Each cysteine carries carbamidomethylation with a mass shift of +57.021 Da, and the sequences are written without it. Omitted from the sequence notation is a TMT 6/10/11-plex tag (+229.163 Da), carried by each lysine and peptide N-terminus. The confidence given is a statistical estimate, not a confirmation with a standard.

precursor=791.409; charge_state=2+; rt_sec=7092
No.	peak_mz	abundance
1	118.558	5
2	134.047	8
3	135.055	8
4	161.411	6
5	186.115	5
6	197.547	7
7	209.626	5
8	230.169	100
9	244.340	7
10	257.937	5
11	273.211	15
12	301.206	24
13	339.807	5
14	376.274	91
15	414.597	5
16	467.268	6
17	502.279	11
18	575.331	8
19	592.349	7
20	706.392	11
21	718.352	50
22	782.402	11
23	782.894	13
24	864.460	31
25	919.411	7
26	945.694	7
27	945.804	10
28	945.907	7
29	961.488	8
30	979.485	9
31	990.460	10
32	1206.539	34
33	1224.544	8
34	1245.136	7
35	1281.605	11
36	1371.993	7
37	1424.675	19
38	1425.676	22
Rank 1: ASNTDSANTDK, probability 99%
Molecular formula: C58[13C]8H110N16[15N]2O26
Monoisotopic mass: 1580.8048 Da
Share of listed intensity explained: 70%
Bonds covered: 7 of 10
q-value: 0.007
Peptide ends: one end was not made by the enzyme
Stretches of unproven order: S2-N3, S6-A7, T9-D10
Explained peaks: 230.169 cleaved tag | 273.211 a1 | 301.206 b1 | 376.274 y1 | 502.279 b3 | 592.349 y3 | 706.392 y4 | 718.352 b5 | 782.402 precursor-H2O^2+ | 782.894 precursor-NH3^2+ | 864.460 y6 | 979.485 y7 | 990.460 b8 | 1206.539 b10 | 1281.605 y10

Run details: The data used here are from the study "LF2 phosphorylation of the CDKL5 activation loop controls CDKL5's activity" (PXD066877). Sample source (organism): Chlamydomonas reinhardtii. Recorded for this sample: method: TMT 6-plex, Q Exactive Plus. Digestion was done with trypsin. The fragments were produced by HCD.